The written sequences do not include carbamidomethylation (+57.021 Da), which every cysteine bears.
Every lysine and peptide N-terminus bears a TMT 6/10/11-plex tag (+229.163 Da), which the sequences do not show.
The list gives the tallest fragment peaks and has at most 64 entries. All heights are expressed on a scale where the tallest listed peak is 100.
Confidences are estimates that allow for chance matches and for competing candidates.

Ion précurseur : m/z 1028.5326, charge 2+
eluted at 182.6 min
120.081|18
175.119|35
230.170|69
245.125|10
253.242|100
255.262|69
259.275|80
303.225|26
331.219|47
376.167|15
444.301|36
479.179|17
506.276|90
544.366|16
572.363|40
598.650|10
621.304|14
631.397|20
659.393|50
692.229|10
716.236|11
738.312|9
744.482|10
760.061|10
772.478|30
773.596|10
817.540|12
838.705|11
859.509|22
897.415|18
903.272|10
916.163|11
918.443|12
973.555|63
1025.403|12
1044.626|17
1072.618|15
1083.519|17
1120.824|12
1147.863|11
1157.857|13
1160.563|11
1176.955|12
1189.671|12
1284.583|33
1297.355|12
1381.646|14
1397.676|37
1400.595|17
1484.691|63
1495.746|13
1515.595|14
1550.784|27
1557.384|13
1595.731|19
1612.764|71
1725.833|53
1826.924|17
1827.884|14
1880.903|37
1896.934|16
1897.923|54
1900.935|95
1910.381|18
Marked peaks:
  175.119 y1+ +R
  506.276 y4+ +LMS
  621.304 y5+ +D
  897.415 y7+ +FE
  1083.519 y9+ +VS
  1284.583 y11+ +SN
  1397.676 y12+ +I
  1612.764 y14+ +QS
  1725.833 y15+ +L
  331.219 b1+ +T
  444.301 b2+ +L
  572.363 b3+ +Q
  659.393 b4+ +S
  772.478 b5+ +I
  859.509 b6+ +S
  973.555 b7+ +N
  1072.618 b8+ +V
  1550.784 b12+
  245.125 y2-NH3+
  376.167 y3-NH3+
  1595.731 y14-NH3+
  303.225 a1+
  544.366 a3+
  631.397 a4+
  744.482 a5+
  1044.626 a8+
  479.179 internal SFED
  120.081 imm F
  230.170 tag ion
ID: TLQSISNVSFEDLMSR, probability 99%
Formula: C85[13C]4H147N22[15N]O30S
Error: -0.1 ppm
Intensity explained: 52%
Bond coverage: 12 of 15
Protein: Uncharacterized protein (MGAL_10B048345, A0A8B6EE40)
Organism: Mytilus galloprovincialis
Observed mass: 2055.051 Da
Residues whose order the peaks leave open: F10-E11, L13-S15

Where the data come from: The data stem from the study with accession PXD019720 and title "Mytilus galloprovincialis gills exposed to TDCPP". Sample origin: Mytilus galloprovincialis. Experimental condition: run type: fraction series; material: gills; mixed conditions: control, solvent control (acetone) and TDCPP 10 µg/L at 7 and 28 days; extract: high pH reversed-phase peptide fraction; fraction: fraction 6. The protease used was trypsin. Mass spectrometer used: LTQ Orbitrap Elite.